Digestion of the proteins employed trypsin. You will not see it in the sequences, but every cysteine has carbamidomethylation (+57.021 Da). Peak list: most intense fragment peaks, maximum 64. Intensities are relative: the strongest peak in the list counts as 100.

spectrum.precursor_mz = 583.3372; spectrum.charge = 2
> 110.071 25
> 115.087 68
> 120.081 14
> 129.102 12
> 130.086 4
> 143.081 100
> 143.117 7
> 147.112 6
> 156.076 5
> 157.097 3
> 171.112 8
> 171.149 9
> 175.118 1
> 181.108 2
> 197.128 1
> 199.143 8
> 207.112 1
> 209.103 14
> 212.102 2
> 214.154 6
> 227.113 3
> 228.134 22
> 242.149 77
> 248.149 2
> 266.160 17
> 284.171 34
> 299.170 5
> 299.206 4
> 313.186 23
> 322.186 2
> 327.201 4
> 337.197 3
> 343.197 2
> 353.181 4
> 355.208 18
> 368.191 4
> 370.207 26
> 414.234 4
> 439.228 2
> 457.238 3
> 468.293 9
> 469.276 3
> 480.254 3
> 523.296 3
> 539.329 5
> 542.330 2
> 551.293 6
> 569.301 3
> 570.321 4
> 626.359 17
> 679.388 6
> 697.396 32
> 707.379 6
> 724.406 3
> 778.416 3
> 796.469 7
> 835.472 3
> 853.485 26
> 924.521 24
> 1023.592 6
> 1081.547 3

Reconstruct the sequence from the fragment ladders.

Precursor neutral mass is 1164.660 Da (m/z 583.3372, charge state 2+).

The y-ion series, read from the C-terminus, with a start of 19.018 (water plus a proton):
y1 147.112: +128.094 = K
y2 284.171: +137.059 = H
y3 355.208: +71.037 = A
y4 468.293: +113.085 = L/I
y5 539.329: +71.036 = A
y6 626.359: +87.030 = S
y7 697.396: +71.037 = A
y8 796.469: +99.073 = V
y9 853.485: +57.016 = G
y10 924.521: +71.036 = A
y11 1023.592: +99.071 = V
What is left from the last y ion to MH+: 142.08 = a mass that would fit A + A

Here is the b series, read from the N-terminus and starting from a proton (1.007):
b(n) 143.081: +142.074 = a mass that would fit A + A
b(n) 242.149: +99.068 = V
b(n) 313.186: +71.037 = A
b(n) 370.207: +57.021 = G
b(n) 469.276: +99.069 = V

Sequence with mass gaps: <142.074>VAGVASALAHK. Read L as L or I.

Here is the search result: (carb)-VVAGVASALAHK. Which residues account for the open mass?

142.074 Da is (carb)-V, whose residues add up to 142.074.
The whole peptide comes to 1164.662 Da, against 1164.660 measured.

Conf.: 90%
Assignments: 110.07 is Imm-H | 115.09 is a1 | 129.10 is y1-H2O | 130.09 is y1-NH3 | 143.08 is b1 | 143.12 is internal-VA-CO | 147.11 is y1 | 157.10 is internal-GV | 171.11 is internal-VA | 181.11 is internal-AH-CO | 209.10 is internal-AH | 214.15 is a2 | 228.13 is internal-VAG | 242.15 is b2 | 266.16 is y2-H2O | 284.17 is y2 | 299.17 is internal-AGVA | 313.19 is b3 | 322.19 is internal-LAH | 327.20 is internal-VAGV | 337.20 is y3-H2O | 343.20 is internal-ASAL | 355.21 is y3 | 370.21 is b4 | 468.29 is y4 | 469.28 is b5 | 539.33 is y5 | 626.36 is y6 | 679.39 is y7-H2O | 697.40 is y7 | 796.47 is y8 | 835.47 is y9-H2O | 853.49 is y9 | 924.52 is y10 | 1023.59 is y11